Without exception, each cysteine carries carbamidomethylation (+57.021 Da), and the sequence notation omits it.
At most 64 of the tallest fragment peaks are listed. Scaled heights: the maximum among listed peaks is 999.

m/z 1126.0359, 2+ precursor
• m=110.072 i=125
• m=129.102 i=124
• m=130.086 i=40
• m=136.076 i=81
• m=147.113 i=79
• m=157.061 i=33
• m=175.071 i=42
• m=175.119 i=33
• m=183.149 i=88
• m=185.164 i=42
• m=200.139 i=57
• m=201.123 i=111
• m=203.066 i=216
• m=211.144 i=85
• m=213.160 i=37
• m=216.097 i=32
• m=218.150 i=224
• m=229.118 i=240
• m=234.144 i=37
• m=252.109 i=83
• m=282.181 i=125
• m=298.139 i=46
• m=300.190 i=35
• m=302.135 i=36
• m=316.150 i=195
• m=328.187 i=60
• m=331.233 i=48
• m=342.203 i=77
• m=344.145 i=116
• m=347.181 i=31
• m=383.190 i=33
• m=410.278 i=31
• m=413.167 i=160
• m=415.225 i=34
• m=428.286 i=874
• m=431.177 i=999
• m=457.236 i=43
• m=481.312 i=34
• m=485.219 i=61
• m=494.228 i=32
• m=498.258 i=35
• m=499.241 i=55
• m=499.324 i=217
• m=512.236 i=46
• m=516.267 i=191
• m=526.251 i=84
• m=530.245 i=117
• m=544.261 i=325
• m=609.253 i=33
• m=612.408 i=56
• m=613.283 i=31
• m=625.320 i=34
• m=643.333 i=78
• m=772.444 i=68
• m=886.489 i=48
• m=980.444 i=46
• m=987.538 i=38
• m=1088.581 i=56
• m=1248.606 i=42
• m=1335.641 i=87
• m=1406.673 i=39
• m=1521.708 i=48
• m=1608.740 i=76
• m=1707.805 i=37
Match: SDLDIVSN(deam)ASCTTNCLAPLAK
Conf.: 99%
Modified residues: deamidation on N8 | Mass error: +2.9 ppm | Intensity explained: 85% | Bonds covered: 19 of 20 | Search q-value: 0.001 | Neutral mass: 2250.057 Da | Order taken from the database: S1-D2
Labelled peaks: 147.11 is y1; 218.15 is y2; 331.23 is y3; 428.29 is y4; 499.32 is y5; 612.41 is y6; 772.44 is y7; 886.49 is y8; 987.54 is y9; 1088.58 is y10; 1248.61 is y11; 1335.64 is y12; 1406.67 is y13; 1521.71 is y14; 1608.74 is y15; 1707.81 is y16; 203.07 is b2; 316.15 is b3; 431.18 is b4; 544.26 is b5; 643.33 is b6; 129.10 is y1-H2O; 130.09 is y1-NH3; 200.14 is y2-H2O; 201.12 is y2-NH3; 410.28 is y4-H2O; 298.14 is b3-H2O; 413.17 is b4-H2O; 526.25 is b5-H2O; 625.32 is b6-H2O; 175.07 is a2; 516.27 is a5; 183.15 is internal PL-CO; 185.16 is internal IV-CO; 211.14 is internal PL; 213.16 is internal IV; 216.10 is internal TN; 229.12 is internal DL; 282.18 is internal LAP; 300.19 is internal IVS; 302.14 is internal VSN(deam); 328.19 is internal DIV; 342.20 is internal LDI; 344.15 is internal DLD

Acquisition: This one is from Arabidopsis thaliana. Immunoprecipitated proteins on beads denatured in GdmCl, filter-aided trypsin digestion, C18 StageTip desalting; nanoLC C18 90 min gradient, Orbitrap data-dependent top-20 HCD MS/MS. Cleaved with trypsin. Instrument = Q Exactive HF-X; fragmentation = HCD.